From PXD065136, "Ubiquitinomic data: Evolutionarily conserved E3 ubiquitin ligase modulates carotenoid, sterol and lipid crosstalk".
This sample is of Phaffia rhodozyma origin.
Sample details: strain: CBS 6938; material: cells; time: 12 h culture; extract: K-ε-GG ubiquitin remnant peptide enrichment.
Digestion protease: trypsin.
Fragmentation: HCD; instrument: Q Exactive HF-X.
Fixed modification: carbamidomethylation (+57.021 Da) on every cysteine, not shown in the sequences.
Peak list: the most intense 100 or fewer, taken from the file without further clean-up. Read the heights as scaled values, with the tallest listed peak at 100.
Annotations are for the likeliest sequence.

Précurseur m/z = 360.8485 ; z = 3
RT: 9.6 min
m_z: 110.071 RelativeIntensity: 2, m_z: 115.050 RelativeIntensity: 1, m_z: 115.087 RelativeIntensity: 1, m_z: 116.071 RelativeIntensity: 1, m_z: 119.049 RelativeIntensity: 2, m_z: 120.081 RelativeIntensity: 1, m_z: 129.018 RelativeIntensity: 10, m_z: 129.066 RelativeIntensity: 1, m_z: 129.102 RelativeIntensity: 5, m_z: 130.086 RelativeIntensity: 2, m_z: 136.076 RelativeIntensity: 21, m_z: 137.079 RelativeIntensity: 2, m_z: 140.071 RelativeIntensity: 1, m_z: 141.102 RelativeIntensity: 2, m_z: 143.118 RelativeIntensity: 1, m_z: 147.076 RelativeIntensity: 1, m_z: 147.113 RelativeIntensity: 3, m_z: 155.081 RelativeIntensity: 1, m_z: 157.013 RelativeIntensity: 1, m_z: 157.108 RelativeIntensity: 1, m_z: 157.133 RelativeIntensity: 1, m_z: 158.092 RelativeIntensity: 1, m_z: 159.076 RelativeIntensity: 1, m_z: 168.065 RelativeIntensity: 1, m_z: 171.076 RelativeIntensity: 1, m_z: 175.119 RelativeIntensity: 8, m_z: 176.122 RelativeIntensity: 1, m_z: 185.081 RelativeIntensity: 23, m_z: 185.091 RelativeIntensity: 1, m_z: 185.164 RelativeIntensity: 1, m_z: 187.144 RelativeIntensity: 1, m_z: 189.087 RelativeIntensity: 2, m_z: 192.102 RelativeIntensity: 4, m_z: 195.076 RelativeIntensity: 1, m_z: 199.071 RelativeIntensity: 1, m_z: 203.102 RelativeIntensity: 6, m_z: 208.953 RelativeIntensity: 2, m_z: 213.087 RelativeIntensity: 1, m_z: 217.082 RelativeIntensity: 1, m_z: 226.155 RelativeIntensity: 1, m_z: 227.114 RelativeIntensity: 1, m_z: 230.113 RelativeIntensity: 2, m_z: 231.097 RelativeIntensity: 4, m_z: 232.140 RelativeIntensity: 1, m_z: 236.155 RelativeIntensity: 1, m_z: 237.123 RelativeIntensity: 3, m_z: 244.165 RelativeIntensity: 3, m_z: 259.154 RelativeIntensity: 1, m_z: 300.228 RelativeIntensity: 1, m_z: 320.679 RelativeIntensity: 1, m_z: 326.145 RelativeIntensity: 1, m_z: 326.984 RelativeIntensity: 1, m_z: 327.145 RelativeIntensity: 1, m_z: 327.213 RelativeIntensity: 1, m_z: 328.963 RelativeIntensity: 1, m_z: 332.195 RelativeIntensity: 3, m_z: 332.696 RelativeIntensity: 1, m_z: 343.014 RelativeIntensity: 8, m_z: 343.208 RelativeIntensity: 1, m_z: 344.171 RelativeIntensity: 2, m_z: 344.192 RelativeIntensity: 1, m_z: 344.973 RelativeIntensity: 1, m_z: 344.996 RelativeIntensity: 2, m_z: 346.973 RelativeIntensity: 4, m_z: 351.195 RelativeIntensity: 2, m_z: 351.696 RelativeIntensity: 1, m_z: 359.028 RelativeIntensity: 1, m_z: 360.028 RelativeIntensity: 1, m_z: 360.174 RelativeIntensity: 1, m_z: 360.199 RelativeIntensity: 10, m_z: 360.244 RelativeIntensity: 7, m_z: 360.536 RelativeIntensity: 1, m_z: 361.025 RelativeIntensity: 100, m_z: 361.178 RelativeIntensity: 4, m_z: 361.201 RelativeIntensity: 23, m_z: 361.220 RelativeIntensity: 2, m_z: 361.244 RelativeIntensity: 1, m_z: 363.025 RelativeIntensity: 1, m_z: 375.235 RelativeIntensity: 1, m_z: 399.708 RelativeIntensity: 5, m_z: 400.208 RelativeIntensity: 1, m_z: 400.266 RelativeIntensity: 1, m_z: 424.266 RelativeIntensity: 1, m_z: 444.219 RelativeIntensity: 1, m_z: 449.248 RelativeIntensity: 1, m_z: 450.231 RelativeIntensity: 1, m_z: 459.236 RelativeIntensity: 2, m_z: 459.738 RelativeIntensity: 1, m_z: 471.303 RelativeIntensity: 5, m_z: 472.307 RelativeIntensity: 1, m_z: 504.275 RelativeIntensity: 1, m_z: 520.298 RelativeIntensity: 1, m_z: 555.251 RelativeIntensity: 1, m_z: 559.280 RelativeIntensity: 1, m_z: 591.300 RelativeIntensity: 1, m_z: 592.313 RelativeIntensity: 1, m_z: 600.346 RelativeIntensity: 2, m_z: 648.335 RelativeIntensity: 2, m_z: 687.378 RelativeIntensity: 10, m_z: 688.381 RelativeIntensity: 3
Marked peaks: 136.076 -> imm. Y; 687.378 -> y6; 129.102 -> y1-H2O; 471.303 -> y4; 399.708 -> y7-H2O^2; 147.113 -> y1; 244.165 -> y2; 237.123 -> a2; 688.381 -> y6 iso1; 600.346 -> y5; 459.236 -> y8^2; 130.086 -> y1-NH3; 137.079 -> imm. Y iso1; 344.192 -> y6^2; 400.266 -> y3; 472.307 -> y4 iso1; 400.208 -> y7-H2O^2 iso1; 236.155 -> y4^2; 226.155 -> y2-H2O; 450.231 -> y8-H2O^2; 444.219 -> internal-SEAR; 459.738 -> y8^2 iso1
Putative IDs:
1. YTESEARPK (99%)
Backbone bonds with an ion: 7 of 8
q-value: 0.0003
Source protein: Heat shock protein (A0A0F7SR66)
Position in protein: 658-666
Protein's organism: Phaffia rhodozyma
Residues the ladder does not order: T2-E3